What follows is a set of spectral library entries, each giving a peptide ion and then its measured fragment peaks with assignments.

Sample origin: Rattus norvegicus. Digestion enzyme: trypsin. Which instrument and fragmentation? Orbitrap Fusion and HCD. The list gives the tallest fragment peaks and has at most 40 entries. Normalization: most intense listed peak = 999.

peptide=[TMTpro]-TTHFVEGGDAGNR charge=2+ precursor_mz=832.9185
173.502=535,
175.119=343 (y1),
230.170=112,
284.952=70,
305.215=78 (cleaved tag),
322.688=128,
392.246=150,
400.194=73 (y4-NH3),
406.262=162 (b1),
410.764=119,
417.220=999 (y4),
463.283=142,
507.309=86 (b2),
548.372=173,
588.378=73,
616.373=74 (a3),
644.368=184 (b3),
646.290=210 (y7),
752.914=80,
775.333=114 (y8),
784.487=385,
784.988=893,
791.437=154 (b4),
810.906=70,
820.520=267,
874.397=70 (y9),
890.503=94 (b5),
1019.547=85 (b6),
1021.467=185 (y10),
1106.693=100,
1158.523=78 (y11),
1259.577=79 (y12),
1408.825=103,
1410.838=103,
1412.849=117,
1503.695=101,
1504.692=220,
1506.703=143,
1508.702=153,
1509.709=277
Match confidence: 99%

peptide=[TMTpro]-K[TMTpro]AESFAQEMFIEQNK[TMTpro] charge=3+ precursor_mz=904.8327
120.081=68 (F immonium),
173.502=92,
230.170=281,
232.177=68,
233.165=57,
233.180=105,
305.214=326 (cleaved tag),
388.288=199,
419.257=63,
451.320=556 (y1),
469.301=162 (b3++),
512.817=114 (b4++),
532.341=61,
565.363=421 (y2),
572.354=147,
586.352=290 (b5++),
607.872=66,
621.870=284 (b6++),
630.383=124,
645.424=68,
671.902=130,
676.395=140 (y3-NH3),
685.899=483 (b7++),
693.421=215 (y3),
728.425=58,
736.423=144,
737.516=84 (b1),
750.421=999 (b8++),
804.452=68 (y4-H2O),
815.941=377 (b9++),
822.464=362 (y4),
848.483=133,
848.984=172,
875.478=63,
875.979=90,
889.475=144 (b10++),
935.548=145 (y5),
937.596=60 (b3),
1082.613=92 (y6),
1242.735=58 (b6)
Match confidence: 99%

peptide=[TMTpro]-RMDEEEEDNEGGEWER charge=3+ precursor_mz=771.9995
158.092=128 (y1-NH3),
159.092=491 (W immonium),
175.119=999 (y1),
227.103=118,
287.135=103 (y2-NH3),
304.162=105 (y2),
318.203=120,
354.195=710 (b3++),
401.214=141,
402.218=155,
418.716=111 (b4++),
451.320=147,
469.240=126,
473.214=123 (y3-NH3),
483.237=147 (b5++),
490.241=349 (y3),
533.761=130,
547.759=128 (b6++),
580.362=134,
614.293=118,
669.793=388 (b8++),
690.356=122 (b3-NH3),
726.815=113 (b9++),
729.320=136,
733.326=523 (y6),
755.299=107,
763.379=114,
766.328=143 (p-NH3+++),
791.837=101,
862.368=148 (y7),
892.421=104,
893.424=127,
906.529=122,
913.381=109,
976.411=410 (y8),
1071.425=142,
1077.427=195,
1079.435=361,
1091.437=139 (y9),
1092.437=145 (y9 isotope)
Match confidence: 99%